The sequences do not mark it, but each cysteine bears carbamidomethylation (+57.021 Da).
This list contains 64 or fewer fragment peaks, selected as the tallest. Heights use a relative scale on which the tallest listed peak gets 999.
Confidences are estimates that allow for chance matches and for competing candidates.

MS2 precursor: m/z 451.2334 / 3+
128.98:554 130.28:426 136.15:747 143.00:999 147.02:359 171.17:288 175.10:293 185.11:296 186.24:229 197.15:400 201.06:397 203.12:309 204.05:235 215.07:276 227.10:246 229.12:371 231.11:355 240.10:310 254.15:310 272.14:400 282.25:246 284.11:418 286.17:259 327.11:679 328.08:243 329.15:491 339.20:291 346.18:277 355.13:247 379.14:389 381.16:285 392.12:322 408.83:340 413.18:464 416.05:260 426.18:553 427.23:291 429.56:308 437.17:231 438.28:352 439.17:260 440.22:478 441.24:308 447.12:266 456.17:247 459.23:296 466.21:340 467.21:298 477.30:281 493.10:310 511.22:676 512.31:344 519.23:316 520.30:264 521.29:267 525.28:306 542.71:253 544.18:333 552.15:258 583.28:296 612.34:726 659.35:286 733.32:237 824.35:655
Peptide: AVELDPN[Deamidated]SVAAHK
How sure: 95%
Mods: deamidation on N7; Chemical formula: C58H94N16O21; Theoretical neutral mass: 1350.6779 Da; Error: +0.3 ppm; Intensity explained: 19%; Bonds covered: 9 of 12; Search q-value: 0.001; Protein: TPR repeat (Tery_4723, Q10VN9); Position in protein: 218-230; Protein's organism: Trichodesmium erythraeum; Precursor neutral mass: 1350.678 Da; Order taken from the database: A1-V2, E3-L4, P6-N7
Annotated peaks:
m/z 612.34: y6
m/z 824.35: y8
m/z 426.18: y4
m/z 413.18: b4
m/z 284.11: y2
m/z 272.14: a3
m/z 147.02: y1
m/z 525.28: y5
m/z 171.17: b2
m/z 355.13: y3

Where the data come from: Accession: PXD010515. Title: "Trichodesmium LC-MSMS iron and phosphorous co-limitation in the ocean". Sample source (organism): Trichodesmium erythraeum IMS101. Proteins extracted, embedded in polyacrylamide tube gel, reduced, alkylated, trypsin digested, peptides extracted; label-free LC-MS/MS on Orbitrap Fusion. Conditions of this sample: strain: IMS101. Enzyme used for proteolysis: trypsin. Spectrometer: Orbitrap Fusion. MS2 resolution: low (0.5 m/z tolerance).